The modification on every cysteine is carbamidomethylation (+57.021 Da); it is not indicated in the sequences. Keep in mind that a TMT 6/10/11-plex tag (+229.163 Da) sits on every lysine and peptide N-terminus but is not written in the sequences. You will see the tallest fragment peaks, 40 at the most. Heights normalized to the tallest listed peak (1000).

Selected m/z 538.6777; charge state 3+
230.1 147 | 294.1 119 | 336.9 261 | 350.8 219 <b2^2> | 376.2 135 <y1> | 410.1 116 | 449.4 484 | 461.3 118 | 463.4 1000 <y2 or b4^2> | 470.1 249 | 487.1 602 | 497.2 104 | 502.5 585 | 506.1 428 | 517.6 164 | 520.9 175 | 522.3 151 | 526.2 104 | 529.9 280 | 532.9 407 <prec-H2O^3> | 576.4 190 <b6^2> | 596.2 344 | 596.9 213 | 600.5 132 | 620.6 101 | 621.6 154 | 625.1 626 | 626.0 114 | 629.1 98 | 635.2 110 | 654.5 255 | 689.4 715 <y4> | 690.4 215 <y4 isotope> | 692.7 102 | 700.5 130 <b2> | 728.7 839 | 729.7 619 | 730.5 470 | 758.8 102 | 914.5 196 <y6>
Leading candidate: KLPQPESK (prob. 0.95)
Formula: C65[13C]12H131N14[15N]3O19 | Calculated mass: 1613.0121 Da | Precursor error: -0.5 ppm | Explained intensity: 28% | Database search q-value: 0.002 | Protein match: Cell surface glycoprotein MUC18 (Mcam, Q8R2Y2) | Location: 553-560 | Precursor neutral mass: 1613.011 Da | Order not fixed by the main ion series: K1-L2, P3-Q4, P5-E6

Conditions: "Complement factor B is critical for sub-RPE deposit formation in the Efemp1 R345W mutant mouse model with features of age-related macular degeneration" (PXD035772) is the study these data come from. Source organism: Mus musculus. Proteins were cut into peptides with trypsin. Fragment spectra were generated by CID and measured on Orbitrap Fusion Lumos. Fragments were measured at unit resolution, so match them within 0.5 m/z.